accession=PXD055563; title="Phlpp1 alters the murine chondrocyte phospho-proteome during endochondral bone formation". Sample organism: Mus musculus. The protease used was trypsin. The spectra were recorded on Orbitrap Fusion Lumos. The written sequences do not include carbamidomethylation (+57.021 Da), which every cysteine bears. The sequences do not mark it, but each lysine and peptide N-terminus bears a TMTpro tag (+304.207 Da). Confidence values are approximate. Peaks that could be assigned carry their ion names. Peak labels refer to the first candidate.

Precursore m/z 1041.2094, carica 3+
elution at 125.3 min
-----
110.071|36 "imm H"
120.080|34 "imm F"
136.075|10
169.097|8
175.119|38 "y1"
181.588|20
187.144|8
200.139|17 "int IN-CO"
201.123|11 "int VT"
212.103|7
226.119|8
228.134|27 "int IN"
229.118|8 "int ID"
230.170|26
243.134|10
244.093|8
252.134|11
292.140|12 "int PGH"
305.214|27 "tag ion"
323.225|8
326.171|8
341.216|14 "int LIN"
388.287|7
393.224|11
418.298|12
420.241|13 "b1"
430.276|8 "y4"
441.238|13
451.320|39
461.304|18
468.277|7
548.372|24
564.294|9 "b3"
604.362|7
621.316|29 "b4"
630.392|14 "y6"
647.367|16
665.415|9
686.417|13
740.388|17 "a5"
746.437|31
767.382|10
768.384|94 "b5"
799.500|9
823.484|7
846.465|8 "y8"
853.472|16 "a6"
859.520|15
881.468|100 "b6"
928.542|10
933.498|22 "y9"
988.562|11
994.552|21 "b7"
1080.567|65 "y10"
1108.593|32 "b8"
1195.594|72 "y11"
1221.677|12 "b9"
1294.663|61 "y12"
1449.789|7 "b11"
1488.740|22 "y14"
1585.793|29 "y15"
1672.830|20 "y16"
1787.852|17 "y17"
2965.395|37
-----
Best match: DGSGFLINLIDSPGHVDFSSEVTAALR (confident)
Formula: C132[13C]7H218N34[15N]2O45 | Calculated mass: 3120.6052 Da | Error: +0.4 ppm | Backbone bonds with an ion: 20 of 26 | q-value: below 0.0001 | Taxon: Mus musculus | Order not shown by the fragments: G2-S3, G14-H15, S20-E21, V22-T23, A24-L26